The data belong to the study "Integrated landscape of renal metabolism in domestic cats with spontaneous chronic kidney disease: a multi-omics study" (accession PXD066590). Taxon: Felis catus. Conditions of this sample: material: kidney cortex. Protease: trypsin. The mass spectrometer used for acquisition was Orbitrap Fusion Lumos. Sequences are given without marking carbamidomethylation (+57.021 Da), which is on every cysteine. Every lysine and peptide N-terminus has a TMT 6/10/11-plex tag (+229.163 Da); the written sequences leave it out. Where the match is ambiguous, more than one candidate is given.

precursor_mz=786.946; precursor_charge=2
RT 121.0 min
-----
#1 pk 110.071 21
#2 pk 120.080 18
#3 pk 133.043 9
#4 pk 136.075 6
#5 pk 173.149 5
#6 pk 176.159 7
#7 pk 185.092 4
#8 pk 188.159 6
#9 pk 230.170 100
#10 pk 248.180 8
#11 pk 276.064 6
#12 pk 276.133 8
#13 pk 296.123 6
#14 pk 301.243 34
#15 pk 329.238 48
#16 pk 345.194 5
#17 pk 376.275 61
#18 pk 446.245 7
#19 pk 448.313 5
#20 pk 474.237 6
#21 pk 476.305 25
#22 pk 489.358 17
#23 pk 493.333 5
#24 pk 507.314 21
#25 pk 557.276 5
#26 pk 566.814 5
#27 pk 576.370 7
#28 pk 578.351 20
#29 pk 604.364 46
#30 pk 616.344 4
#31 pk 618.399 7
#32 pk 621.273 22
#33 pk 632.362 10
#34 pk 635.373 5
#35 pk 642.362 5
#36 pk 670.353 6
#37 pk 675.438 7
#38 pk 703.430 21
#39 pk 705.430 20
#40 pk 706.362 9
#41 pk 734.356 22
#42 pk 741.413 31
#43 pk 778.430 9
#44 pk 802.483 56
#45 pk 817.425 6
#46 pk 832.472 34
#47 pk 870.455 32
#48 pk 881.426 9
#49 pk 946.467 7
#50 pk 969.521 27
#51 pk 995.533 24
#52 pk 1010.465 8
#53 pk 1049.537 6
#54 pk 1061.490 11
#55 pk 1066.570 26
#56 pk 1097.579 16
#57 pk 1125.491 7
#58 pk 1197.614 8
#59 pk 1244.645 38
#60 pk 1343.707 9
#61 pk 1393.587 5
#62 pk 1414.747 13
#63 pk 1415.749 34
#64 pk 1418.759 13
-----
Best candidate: VFQVEYAMK (secure, 99%)
Elemental formula: C68[13C]8H119N13[15N]2O18S
Intensity explained: 62%
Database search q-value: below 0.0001
Residues whose order the peaks leave open: none
Peak identities: 120.080 = immonium F | 136.075 = immonium Y | 230.170 = cleaved tag | 276.133 = int FQ | 301.243 = a1 | 329.238 = b1 | 376.275 = y1 | 448.313 = a2 | 476.305 = b2 | 507.314 = y2 | 576.370 = a3 | 578.351 = y3 | 604.364 = b3 | 675.438 = a4 | 703.430 = b4 | 741.413 = y4 | 778.430 = prec-NH3++ | 832.472 = b5 | 870.455 = y5 | 969.521 = y6 | 995.533 = b6 | 1049.537 = b7-NH3 | 1066.570 = b7 | 1097.579 = y7 | 1197.614 = b8 | 1244.645 = y8
Likely also present: DEM[Oxidation]IFEDCGNVPSEIK/3 at m/z 786.39, with 474.237 = b2 | 489.358 = y2 | 618.399 = y3 | 621.273 = b3 | 705.430 = y4 | 734.356 = b4 | 802.483 = y5 | 881.426 = b5 | 1010.465 = b6 | 1125.491 = b7